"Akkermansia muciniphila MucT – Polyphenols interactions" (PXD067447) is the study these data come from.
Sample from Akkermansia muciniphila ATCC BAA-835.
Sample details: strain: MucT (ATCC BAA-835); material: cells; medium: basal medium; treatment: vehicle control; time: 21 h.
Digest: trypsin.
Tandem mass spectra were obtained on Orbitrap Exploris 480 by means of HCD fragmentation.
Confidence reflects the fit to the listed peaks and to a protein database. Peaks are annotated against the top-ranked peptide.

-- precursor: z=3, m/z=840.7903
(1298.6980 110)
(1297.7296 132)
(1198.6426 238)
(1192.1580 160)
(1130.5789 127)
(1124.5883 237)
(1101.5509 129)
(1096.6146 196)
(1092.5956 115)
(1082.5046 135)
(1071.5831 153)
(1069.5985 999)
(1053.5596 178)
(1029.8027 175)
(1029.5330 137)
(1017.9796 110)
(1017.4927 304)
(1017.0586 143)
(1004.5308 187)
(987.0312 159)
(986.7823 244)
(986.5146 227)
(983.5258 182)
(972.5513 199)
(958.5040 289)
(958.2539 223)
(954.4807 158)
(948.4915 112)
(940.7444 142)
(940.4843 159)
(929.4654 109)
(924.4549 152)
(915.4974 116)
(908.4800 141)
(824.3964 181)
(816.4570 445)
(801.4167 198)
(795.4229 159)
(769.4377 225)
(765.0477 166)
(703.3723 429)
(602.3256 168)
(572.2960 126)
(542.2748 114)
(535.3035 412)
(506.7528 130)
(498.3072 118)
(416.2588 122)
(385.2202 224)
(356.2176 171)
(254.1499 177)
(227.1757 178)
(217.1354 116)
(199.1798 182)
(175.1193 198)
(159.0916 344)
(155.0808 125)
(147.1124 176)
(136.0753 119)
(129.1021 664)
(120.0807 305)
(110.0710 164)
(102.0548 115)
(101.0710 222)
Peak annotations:
ion	m/z
y1	175.1193
y3	416.2588
y5	602.3256
y6	703.3723
y7	816.4570
y9	972.5513
y10	1069.5985
y10++	535.3035
y11	1198.6426
b2	227.1757
b3	356.2176
b9	954.4807
b11	1124.5883
a2	199.1798
int(PGV)	254.1499
Q immonium	101.0710
E immonium	102.0548
Top hit: ILEISPEDGVAVVEPGVITADLQR
P(correct): 99%
Modifications: none
Elemental formula: C111H186N28O38
Calculated mass: 2519.3483 Da
Precursor error: +0.3 ppm
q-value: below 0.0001
Source protein: FAD linked oxidase domain protein (Amuc_1466, B2UL15)
Residues: 93-116
Organism: Akkermansia muciniphila
Order taken from the database: I4-G9, V10-A11, G16-V17, A20-D21, L22-Q23